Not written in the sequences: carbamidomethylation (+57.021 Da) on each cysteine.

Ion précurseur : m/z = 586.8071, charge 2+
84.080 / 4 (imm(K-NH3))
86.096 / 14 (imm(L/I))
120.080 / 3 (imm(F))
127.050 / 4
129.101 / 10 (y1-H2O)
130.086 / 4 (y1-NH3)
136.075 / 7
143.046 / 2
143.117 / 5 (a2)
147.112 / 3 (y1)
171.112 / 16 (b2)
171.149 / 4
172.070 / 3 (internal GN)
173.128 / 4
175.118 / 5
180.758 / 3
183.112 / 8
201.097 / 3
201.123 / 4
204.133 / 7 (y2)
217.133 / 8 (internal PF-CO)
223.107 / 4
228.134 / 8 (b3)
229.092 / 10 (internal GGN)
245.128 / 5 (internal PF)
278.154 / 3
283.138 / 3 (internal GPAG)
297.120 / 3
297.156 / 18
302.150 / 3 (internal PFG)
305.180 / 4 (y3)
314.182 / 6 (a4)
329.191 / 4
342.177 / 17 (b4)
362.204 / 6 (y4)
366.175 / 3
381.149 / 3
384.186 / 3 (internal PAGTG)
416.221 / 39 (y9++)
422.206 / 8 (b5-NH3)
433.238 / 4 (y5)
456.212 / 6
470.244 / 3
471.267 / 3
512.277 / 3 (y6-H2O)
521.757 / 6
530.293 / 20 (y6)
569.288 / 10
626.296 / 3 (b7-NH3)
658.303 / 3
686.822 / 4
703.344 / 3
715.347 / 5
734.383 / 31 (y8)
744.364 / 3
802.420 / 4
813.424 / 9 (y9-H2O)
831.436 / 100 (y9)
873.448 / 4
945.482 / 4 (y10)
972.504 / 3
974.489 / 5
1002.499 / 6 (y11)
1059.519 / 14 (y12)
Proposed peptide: LGGNPFGPAGTGK
Confidence: secure
Molecular formula: C52H81N15O16
Monoisotopic mass: 1171.5986 Da
Precursor mass error: +0.9 ppm
Intensity explained: 73%
Protein match: Dynein heavy chain, cytoplasmic (TGME49_294550, S8FCG7)
Residues: 1990-2002
Residues the ladder does not order: F6-G7

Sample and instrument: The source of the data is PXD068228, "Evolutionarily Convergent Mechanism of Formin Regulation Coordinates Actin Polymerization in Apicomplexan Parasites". Sample species: Toxoplasma gondii ME49. The sample: strain: ME49; extract: in-gel tryptic digest. The proteins had been digested by trypsin. Instrument | Orbitrap Eclipse.